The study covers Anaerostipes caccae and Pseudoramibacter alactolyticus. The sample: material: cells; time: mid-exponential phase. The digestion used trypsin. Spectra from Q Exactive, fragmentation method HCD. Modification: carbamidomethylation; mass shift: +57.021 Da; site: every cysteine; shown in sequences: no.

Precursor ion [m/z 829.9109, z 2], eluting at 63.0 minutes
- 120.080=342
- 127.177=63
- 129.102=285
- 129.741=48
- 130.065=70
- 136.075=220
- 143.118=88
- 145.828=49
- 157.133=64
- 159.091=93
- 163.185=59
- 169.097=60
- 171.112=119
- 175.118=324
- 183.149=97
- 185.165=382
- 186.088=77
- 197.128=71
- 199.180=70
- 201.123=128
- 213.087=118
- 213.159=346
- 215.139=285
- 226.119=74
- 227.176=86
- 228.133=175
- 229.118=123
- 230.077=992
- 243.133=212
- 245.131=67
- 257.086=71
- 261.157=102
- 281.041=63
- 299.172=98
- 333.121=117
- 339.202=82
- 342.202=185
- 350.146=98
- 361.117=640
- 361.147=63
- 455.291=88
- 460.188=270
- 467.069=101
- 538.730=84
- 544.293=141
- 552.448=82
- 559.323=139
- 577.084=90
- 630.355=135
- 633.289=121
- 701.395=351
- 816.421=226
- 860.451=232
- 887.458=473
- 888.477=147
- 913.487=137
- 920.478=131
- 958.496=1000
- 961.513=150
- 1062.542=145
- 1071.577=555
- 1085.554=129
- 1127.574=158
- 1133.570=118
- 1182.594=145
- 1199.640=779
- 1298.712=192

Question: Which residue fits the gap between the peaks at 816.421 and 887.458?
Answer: With a residue mass of 71.037, alanine (A) matches the gap of 71.037.

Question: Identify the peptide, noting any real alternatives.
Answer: {"DNMVQIAADAAEAAIR": 0.99}

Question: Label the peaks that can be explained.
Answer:
y10: 958.50
b2: 230.08
y12: 1199.64
b3: 361.12
y11: 1071.58
y9: 887.46
y7: 701.40
y1: 175.12
b4: 460.19
y8: 816.42
y13: 1298.71
internal-VQ: 228.13
y12-NH3: 1182.59
y5: 559.32
y6: 630.36
a3: 333.12